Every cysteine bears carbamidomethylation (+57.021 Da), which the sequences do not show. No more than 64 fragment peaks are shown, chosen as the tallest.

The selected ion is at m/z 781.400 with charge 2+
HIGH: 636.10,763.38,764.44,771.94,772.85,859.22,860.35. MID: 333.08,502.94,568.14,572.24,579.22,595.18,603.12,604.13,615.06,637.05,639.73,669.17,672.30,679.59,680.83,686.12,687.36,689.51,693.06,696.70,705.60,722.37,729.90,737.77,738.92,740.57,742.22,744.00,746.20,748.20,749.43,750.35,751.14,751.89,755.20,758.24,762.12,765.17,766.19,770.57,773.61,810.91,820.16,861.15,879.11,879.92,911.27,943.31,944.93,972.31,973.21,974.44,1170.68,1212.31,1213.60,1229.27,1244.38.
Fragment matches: 333.08 [y3], 603.12 [y6], 859.22 [y9], 972.31 [y10], 1244.38 [y13], 672.30 [y14 2+], 572.24 [b6-H2O], 686.12 [b7-NH3], 742.22 [b8-H2O], 771.94 [p-H2O 2+], 860.35 [y9 isotope]
Proposed sequence: AFVGNTIGQANGVADK
Reliability: 90%
Could also be: none
Formula: C67H108N20O23; Calculated monoisotopic mass: 1560.7896 Da; Cleavages seen: 6 of 15; Taxon: Ceratopteris richardii; Measured neutral mass: 1560.785 Da; Order not fixed by the main ion series: A1-F2, G4-T6, G8-A10, N11-V13, A14-K16

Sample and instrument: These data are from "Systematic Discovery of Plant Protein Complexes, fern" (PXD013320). The sample is from Ceratopteris richardii. Experimental condition: run type: fraction series; material: frond extract; extract: native extract, size exclusion chromatography. The proteins were cleaved with trypsin. Recorded on Orbitrap Fusion. MS2 resolution: low (0.5 m/z tolerance).